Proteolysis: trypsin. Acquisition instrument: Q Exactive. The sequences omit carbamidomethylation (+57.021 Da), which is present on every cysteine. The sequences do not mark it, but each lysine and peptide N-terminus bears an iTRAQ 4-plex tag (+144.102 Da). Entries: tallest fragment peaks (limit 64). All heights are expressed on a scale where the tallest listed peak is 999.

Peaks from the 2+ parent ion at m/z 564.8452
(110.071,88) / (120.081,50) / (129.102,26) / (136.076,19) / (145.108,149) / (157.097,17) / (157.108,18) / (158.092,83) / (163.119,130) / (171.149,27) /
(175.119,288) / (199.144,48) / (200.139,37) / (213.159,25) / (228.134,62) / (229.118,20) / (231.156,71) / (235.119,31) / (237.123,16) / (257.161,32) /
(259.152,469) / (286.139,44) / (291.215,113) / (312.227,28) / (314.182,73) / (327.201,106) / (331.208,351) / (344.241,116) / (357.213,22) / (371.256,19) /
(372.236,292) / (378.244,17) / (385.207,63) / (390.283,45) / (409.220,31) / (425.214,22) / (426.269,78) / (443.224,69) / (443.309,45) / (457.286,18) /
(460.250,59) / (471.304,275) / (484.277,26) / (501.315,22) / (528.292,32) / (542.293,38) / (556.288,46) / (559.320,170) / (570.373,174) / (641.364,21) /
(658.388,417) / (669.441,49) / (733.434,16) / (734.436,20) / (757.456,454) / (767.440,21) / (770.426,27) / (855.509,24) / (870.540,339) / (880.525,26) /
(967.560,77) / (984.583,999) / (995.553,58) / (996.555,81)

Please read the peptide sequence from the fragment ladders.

The precursor m/z of 564.8452 at charge 2+ translates to a neutral mass of 1127.676 Da.

y fragments, read from the C-terminus, starting with one water and one proton (19.018):
y1 175.119: +156.101 = R
y? 331.208: +156.089 = possibly R, or G + V (order not shown)
y? 460.250: +129.042 = E
y? 559.320: +99.070 = V
y? 658.388: +99.068 = V
y? 757.456: +99.068 = V
y? 870.540: +113.084 = L/I
From the end of the y ladder to the whole peptide (MH+): 258.14 = N with the terminal +144.10

b ions: N-terminus first, starting mass one proton (1.007):
b1 259.152: +258.145 = N with the terminal +144.10
b2 372.236: +113.084 = L/I
b3 471.304: +99.068 = V
b4 570.373: +99.069 = V
b5 669.441: +99.068 = V
b? 855.509: +186.068 = possibly W, or A + D, or E + G (order not shown)
The last b ion falls 255.16 short of MH+ minus water, which corresponds to possibly R + V (order not shown)

b 855.509 plus y 331.208 differs from the neutral mass plus two protons by 57.03 = G
b 855.509 plus y 175.119 differs from the neutral mass plus two protons by 99.06 = V

For the matched peptide, NIVVVEGVR, the calculated mass is 1127.678 Da. The mass differences alone cannot distinguish L from I.

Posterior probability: 0.99
Fragment annotation:
129.102  internal GV-CO
145.108  tag ion
157.097  internal GV
157.108  y1-H2O
158.092  y1-NH3
171.149  internal VV-CO
175.119  y1
199.144  internal VV
213.159  internal IV
229.118  internal VE
231.156  a1
257.161  y2-NH3
259.152  b1
286.139  internal VEG
312.227  internal IVV
314.182  y3-NH3
331.208  y3
344.241  a2
372.236  b2
385.207  internal VVEG
443.224  y4-NH3
443.309  a3
460.250  y4
471.304  b3
542.293  y5-NH3
559.320  y5
570.373  b4
641.364  y6-NH3
658.388  y6
669.441  b5
757.456  y7
855.509  b7
870.540  y8